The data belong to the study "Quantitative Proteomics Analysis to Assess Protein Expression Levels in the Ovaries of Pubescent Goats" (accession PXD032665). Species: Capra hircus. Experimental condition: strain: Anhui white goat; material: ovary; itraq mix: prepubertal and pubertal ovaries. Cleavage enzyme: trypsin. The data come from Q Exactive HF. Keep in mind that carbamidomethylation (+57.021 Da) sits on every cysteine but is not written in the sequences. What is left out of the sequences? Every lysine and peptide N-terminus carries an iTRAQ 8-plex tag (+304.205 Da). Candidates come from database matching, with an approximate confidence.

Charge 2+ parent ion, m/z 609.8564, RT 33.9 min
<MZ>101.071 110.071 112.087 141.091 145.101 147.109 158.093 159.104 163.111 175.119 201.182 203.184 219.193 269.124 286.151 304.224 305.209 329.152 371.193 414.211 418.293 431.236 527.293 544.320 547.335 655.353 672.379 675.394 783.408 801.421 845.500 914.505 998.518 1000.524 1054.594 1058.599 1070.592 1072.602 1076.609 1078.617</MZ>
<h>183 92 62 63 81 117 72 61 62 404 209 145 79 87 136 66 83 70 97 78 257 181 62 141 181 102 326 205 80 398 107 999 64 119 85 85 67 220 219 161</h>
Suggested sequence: LEQLGAQR
Assignment confidence: 99%
Competing matches: nothing close
Modifications: only the fixed ones; Chemical formula: C45[13C]7H91N16[15N]O16; Monoisotopic mass: 1217.7035 Da; Intensity explained: 49%; Backbone bonds with an ion: 6 of 7; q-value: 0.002; Measured neutral mass: 1217.698 Da
Assignments: 101.071 immonium Q, 112.087 immonium R-NH3, 158.093 y1-NH3, 175.119 y1, 286.151 y2-NH3, 371.193 int(EQL), 414.211 y4-NH3, 418.293 b1, 431.236 y4, 527.293 y5-NH3, 544.320 y5, 547.335 b2, 655.353 y6-NH3, 672.379 y6, 675.394 b3, 783.408 y7-H2O, 801.421 y7, 845.500 b5